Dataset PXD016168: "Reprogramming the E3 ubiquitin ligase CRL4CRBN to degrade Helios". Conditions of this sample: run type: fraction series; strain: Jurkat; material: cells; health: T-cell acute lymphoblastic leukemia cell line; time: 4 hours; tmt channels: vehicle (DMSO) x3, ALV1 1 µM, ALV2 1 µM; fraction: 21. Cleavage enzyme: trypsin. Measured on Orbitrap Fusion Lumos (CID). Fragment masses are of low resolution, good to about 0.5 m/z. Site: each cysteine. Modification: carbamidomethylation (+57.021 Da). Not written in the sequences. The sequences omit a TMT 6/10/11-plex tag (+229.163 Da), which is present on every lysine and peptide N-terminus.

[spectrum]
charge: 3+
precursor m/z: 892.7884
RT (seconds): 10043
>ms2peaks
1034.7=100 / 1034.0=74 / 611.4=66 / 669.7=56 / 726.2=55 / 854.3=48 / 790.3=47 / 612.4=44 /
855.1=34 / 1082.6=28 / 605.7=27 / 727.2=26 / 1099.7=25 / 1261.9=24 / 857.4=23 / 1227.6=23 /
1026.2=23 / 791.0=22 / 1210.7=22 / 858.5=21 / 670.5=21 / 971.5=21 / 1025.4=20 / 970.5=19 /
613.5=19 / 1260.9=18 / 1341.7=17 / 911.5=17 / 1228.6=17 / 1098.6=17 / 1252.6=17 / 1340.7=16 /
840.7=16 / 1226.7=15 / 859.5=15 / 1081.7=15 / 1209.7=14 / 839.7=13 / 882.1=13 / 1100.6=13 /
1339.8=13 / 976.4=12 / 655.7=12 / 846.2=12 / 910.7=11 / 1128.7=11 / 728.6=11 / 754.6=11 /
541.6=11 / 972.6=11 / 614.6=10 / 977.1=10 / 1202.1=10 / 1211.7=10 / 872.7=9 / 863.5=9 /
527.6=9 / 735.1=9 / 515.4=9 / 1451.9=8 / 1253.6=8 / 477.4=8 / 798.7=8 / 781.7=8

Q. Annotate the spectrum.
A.
- 477.4: b6(2+)
- 515.4: b2
- 541.6: b7(2+)
- 611.4: y5
- 669.7: b9(2+)
- 726.2: b10(2+)
- 781.7: b11-NH3(2+)
- 790.3: b11(2+)
- 798.7: y13(2+)
- 839.7: b5
- 854.3: b12(2+)
- 857.4: y7
- 910.7: b13(2+) or y15-H2O(2+)
- 970.5: y8
- 976.4: b14(2+)
- 1034.0: b15(2+)
- 1081.7: b7 or y18(2+)
- 1098.6: y9
- 1209.7: b8
- 1226.7: y10
- 1339.8: y11

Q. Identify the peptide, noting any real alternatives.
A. REPQVNQQQLQQLMDMGFTR, probability 0.99

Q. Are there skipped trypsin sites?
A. Missed sites: 1, after R1.